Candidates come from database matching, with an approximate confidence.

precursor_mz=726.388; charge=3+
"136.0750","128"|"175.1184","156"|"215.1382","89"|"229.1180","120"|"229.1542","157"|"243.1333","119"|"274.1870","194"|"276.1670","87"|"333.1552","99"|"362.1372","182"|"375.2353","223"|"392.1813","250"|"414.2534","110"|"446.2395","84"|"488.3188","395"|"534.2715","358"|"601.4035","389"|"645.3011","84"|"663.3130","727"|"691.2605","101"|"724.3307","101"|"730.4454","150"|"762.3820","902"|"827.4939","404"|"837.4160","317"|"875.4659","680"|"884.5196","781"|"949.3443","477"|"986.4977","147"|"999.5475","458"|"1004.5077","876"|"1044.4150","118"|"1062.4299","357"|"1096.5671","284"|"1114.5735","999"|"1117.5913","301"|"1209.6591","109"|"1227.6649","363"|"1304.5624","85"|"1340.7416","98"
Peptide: IDYLFNALIDDGPELIVTR
Probability correct: 0.99
Alternatives: none close
Molecular formula: C100H157N23O31
Monoisotopic mass: 2176.1416 Da
Intensity explained: 51%
Bond coverage: 14 of 18
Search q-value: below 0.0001
Observed mass: 2176.142 Da
Order taken from the database: I1-D2, L4-A7
Labelled peaks: 175.1184 is y(1), 276.1670 is y(2), 375.2353 is y(3), 488.3188 is y(4), 601.4035 is y(5), 730.4454 is y(6), 827.4939 is y(7), 414.2534 is y(7)++, 884.5196 is y(8), 999.5475 is y(9), 1114.5735 is y(10), 1227.6649 is y(11), 1340.7416 is y(12), 229.1180 is b(2), 392.1813 is b(3), 837.4160 is b(7), 1096.5671 is y(10)-H2O, 215.1382 is internal EL-CO, 243.1333 is internal EL, 333.1552 is internal FNA, 446.2395 is internal LFNA, 136.0750 is Y immonium
Looks chimeric with: VDM[Oxidation]VDDEELLELVEMEVR, 3+, precursor 727.01. Ions: 274.1870 is y(2), 362.1372 is b(3), 534.2715 is y(4), 663.3130 is y(5), 691.2605 is b(6), 762.3820 is y(6), 875.4659 is y(7), 949.3443 is b(8), 1004.5077 is y(8), 1062.4299 is b(9), 1117.5913 is y(9), 1304.5624 is b(11)

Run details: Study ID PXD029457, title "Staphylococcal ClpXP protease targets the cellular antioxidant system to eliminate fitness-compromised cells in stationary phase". Species: Staphylococcus aureus. Protease used: trypsin. Measured on Orbitrap Fusion Lumos.